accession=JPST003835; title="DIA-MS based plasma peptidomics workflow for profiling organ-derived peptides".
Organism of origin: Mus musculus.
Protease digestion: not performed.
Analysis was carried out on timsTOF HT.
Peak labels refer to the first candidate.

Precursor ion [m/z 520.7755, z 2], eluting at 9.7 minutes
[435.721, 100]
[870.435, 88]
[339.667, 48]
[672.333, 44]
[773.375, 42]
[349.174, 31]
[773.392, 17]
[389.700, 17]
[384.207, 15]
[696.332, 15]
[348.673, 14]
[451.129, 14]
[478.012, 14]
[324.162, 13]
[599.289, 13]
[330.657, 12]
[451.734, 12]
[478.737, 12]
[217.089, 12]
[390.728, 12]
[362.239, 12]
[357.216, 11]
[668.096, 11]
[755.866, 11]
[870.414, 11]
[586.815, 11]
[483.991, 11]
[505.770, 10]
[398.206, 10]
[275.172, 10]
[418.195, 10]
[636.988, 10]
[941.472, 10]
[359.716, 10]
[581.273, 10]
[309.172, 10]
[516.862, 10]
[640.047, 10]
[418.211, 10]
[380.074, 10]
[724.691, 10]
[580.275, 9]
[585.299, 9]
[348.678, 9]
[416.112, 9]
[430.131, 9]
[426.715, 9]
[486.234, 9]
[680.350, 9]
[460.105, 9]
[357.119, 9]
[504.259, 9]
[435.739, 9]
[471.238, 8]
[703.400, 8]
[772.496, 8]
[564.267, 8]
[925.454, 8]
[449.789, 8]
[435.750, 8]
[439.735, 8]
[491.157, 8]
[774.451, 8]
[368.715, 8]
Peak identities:
  349.174 y4
  486.234 y5
  585.299 y6
  672.333 y7
  773.375 y8
  870.435 y9
  435.721 y9^2
  941.472 y10
  471.238 y10^2
  426.715 y9-18^2
Possible sequences:
  VAPTSVHSSVG (confidence 0.99)
Modifications: none | Matched intensity: 37% | Cleavages seen: 7 of 10 | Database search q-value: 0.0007 | Protein: Ribosome-binding protein 1 (Rrbp1, Q99PL5) | Location: 107-117 | Neutral mass: 1039.536 Da | Residues the ladder does not order: S8-G11